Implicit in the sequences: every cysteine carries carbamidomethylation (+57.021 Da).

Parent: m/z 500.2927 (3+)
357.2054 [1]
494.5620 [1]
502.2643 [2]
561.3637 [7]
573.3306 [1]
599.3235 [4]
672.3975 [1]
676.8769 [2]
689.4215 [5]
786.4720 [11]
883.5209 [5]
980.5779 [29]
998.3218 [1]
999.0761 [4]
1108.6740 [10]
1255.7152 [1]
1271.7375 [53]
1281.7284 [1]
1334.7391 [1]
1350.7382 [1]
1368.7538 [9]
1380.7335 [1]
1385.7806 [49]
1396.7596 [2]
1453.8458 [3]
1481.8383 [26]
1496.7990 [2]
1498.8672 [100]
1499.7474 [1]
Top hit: LNYKPPPQK[hydroxyisobutyryl]SLK
Conf.: highly likely, 90%
Lower-ranked matches: none
Modified residues: hydroxyisobutyrylation on K9
Formula: C70H115N17O19
Error: +0.5 ppm
Explained intensity: 86%
Protein match: Rho GDP-dissociation inhibitor 2 (Arhgdib, Q61599)
Position in protein: 21-32
Measured neutral mass: 1497.856 Da
Explained peaks: 357.2054 [b6(2+)] | 502.2643 [b4-NH3] | 561.3637 [y4] | 599.3235 [b5-NH3] | 672.3975 [y5-NH3] | 676.8769 [b11(2+)] | 689.4215 [y5] | 786.4720 [y6] | 883.5209 [y7] | 980.5779 [y8] | 1108.6740 [y9] | 1271.7375 [y10] | 1334.7391 [b11-H2O] | 1368.7538 [y11-NH3] | 1385.7806 [y11] | 1498.8672 [parent]

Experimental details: The sample material stems from Mus musculus. Experimental condition: material: kidney. The protein sample was treated with trypsin for digestion. MS instrument: timsTOF Pro. Note that fragments of known charge are reported as if singly charged.